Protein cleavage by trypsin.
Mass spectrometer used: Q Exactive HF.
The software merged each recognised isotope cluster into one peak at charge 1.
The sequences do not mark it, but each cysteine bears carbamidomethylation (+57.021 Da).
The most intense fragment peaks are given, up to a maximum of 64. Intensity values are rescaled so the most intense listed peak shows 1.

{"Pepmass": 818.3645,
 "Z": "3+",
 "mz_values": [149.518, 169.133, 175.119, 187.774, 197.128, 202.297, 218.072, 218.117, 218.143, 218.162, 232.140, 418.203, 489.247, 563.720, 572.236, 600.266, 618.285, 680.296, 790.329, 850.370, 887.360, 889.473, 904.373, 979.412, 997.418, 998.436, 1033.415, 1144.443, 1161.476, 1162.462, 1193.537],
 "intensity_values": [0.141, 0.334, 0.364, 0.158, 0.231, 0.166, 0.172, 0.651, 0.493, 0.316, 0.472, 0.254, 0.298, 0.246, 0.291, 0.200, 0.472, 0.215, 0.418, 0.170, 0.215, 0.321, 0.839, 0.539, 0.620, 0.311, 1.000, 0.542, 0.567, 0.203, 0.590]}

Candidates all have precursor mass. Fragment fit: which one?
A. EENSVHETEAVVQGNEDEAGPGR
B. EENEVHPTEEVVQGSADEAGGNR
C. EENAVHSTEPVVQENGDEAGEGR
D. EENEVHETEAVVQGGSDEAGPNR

C; EENAVHSTEPVVQENGDEAGEGR. Per candidate, the matched b and y ions number 2 for A, 1 for B, 11 for C and 1 for D.

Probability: 99%
Fragment assignments: 175.119 y1, 232.140 y2, 418.203 y4, 618.285 y6, 790.329 y8, 904.373 y9, 1033.415 y10, 1161.476 y11, 680.296 b6, 997.418 b9, 1193.537 b11, 600.266 y6-H2O, 1144.443 y11-NH3, 572.236 y11-H2O^2+, 850.370 b8-H2O, 979.412 b9-H2O, 169.133 int PV-CO, 197.128 int PV